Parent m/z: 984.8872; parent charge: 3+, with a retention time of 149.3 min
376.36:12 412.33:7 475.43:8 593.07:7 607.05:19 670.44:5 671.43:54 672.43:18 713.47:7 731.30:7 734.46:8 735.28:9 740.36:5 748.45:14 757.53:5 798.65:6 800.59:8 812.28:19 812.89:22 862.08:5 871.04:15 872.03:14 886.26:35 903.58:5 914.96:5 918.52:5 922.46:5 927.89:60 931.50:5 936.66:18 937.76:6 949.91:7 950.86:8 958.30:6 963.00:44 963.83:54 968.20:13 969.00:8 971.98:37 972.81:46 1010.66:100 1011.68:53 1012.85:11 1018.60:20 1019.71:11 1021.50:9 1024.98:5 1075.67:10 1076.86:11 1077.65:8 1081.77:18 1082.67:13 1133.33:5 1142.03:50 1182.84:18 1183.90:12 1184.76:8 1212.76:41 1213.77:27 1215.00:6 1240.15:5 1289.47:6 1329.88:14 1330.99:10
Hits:
1) [TMT6plex]-LLNGLYDGHPWQFTAPLEPVVK[TMT6plex] [firm]
Modifications: a TMT 6/10/11-plex tag on the N-terminus and a TMT 6/10/11-plex tag on K22 | Theoretical neutral mass: 2951.6315 Da | Precursor error: +2.8 ppm | Explained intensity: 66% | Protein: Glycosyl group 1 family protein (PAPYR_8754, A0ABQ8UA14)
Annotation: 376.36 -> y1 | 475.43 -> y2 | 607.05 -> b9(2+) | 671.43 -> y4 | 672.43 -> y4 iso1 | 748.45 -> b11(2+) | 800.59 -> y5 | 812.89 -> b12(2+) | 862.08 -> y13-H2O(2+) | 871.04 -> y13(2+) or y21(3+) | 886.26 -> b13(2+) | 903.58 -> b6 | 936.66 -> b14(2+) | 963.00 -> b15-H2O(2+) | 968.20 -> y15(2+) | 971.98 -> b15(2+) | 1010.66 -> y7 | 1011.68 -> y7 iso1 | 1018.60 -> b7 | 1019.71 -> b7 iso1 | 1075.67 -> b8 | 1081.77 -> y8 | 1082.67 -> y8 iso1 | 1142.03 -> b18(2+) | 1182.84 -> y9 | 1183.90 -> y9 iso1 | 1212.76 -> b9 | 1213.77 -> b9 iso1 | 1289.47 -> b21(2+) | 1329.88 -> y10 | 1330.99 -> y10 iso1

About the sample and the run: Species of origin: Paratrimastix pyriformis. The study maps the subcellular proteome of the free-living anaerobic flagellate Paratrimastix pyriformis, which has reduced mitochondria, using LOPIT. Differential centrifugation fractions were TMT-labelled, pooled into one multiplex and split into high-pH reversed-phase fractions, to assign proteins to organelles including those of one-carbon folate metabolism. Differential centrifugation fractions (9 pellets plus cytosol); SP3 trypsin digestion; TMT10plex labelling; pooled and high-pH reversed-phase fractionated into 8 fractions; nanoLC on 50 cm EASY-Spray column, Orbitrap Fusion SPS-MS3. Conditions of this sample: material: cells; tmt channels: differential centrifugation subcellular fractions (LOPIT). Proteins were subjected to digestion with trypsin. Run on Orbitrap Fusion, fragmented with CID. Low-resolution MS/MS; allow 0.5 m/z on fragment masses.